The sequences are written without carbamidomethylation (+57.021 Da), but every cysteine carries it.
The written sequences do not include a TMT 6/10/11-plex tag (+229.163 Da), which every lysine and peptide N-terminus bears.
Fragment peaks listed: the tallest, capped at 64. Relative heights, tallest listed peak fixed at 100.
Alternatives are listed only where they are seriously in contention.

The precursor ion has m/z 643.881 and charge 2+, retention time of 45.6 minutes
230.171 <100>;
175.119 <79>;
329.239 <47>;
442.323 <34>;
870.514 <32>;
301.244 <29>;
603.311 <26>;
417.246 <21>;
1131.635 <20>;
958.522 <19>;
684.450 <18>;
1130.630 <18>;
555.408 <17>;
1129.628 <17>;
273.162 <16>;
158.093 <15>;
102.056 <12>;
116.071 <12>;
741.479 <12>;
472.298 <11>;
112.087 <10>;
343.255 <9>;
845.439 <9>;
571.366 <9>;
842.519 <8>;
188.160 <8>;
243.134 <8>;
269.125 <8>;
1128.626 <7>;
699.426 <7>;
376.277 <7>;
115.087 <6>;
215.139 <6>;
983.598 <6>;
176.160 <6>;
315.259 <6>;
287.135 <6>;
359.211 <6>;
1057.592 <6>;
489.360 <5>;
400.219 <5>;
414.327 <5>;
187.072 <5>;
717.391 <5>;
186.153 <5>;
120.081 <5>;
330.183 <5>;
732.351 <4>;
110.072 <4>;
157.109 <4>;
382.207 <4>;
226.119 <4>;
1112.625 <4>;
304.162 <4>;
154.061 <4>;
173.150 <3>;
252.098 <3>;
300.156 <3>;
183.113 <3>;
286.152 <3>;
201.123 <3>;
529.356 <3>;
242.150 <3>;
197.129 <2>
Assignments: 175.12 -> y1+, 304.16 -> y2+, 417.25 -> y3+, 603.31 -> y5+, 732.35 -> y6+, 845.44 -> y7+, 958.52 -> y8+, 329.24 -> b1+, 442.32 -> b2+, 555.41 -> b3+, 684.45 -> b4+, 741.48 -> b5+, 870.51 -> b6+, 983.60 -> b7+, 157.11 -> y1-H2O+, 158.09 -> y1-NH3+, 286.15 -> y2-H2O+, 287.14 -> y2-NH3+, 400.22 -> y3-NH3+, 301.24 -> a1+, 414.33 -> a2+, 842.52 -> a6+, 187.07 -> internal-EG, 215.14 -> internal-LE-CO, 243.13 -> internal-LE, 300.16 -> internal-LEG, 102.06 -> immonium E, 112.09 -> immonium R-NH3, 230.17 -> cleaved tag
Candidate: VILEGELER (99%)
PTMs: only the fixed ones | Share of listed intensity explained: 69% | Backbone bonds with an ion: 8 of 8 | Source protein: Tropomyosin beta chain (Tpm2, P58774) | Protein positions: 170-178 | Residues whose order the peaks leave open: none

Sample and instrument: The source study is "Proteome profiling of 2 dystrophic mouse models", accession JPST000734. Biological source: Mus musculus. The sample: strain: C57BL/6 background; material: tibialis anterior muscle; health: mixed: healthy and Duchenne muscular dystrophy models; time: 16 weeks of age; multiplexed genotypes: wild type, mdx, mdx52 (3 mice each); fraction: IEF fraction 36. Enzymatic digestion was performed using trypsin. Acquisition: HCD on Q Exactive.